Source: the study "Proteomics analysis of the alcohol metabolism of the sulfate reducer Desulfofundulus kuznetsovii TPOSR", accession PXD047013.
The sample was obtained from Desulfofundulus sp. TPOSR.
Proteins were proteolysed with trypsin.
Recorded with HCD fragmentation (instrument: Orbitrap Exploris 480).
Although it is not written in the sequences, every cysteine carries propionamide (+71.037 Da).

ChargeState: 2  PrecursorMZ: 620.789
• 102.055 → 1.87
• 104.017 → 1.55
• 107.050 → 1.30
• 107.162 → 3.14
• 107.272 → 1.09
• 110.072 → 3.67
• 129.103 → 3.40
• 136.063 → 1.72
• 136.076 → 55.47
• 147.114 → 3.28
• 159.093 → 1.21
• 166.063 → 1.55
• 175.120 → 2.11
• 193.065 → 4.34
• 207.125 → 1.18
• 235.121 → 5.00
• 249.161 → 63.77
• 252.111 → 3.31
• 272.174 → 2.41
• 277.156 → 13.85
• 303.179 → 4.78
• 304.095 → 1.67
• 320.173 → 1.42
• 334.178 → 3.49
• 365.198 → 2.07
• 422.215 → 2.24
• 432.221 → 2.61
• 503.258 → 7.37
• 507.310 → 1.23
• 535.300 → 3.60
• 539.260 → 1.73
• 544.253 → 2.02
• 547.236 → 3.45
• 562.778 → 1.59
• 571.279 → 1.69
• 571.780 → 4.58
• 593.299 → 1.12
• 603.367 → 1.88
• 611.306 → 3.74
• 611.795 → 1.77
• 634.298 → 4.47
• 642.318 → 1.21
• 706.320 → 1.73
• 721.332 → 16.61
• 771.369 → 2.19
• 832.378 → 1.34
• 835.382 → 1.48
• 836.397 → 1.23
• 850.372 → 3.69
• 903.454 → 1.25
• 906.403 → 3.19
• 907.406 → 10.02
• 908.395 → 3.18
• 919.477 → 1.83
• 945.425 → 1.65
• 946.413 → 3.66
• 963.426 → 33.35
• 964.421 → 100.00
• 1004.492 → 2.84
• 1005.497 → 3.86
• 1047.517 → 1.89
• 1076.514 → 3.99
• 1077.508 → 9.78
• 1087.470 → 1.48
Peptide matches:
* YLGGESMAEGAR	near certain, 99%
Chemical formula: C51H81N15O19S | Intensity explained: 69% | Bond coverage: 10 of 11 | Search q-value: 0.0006 | Peptide ends: one end was not made by the enzyme
Assigned peaks:
y10 964.421
a2 249.161
Y immonium 136.076
y7 721.332
b2 277.156
y9 907.406
y11 1077.508
y5 503.258
y3 303.179
y6 634.298
y8 850.372
y10-H2O 946.413
b3 334.178
y4 432.221
y1 175.120
E immonium 102.055
y11++ 539.260
y8-H2O 832.378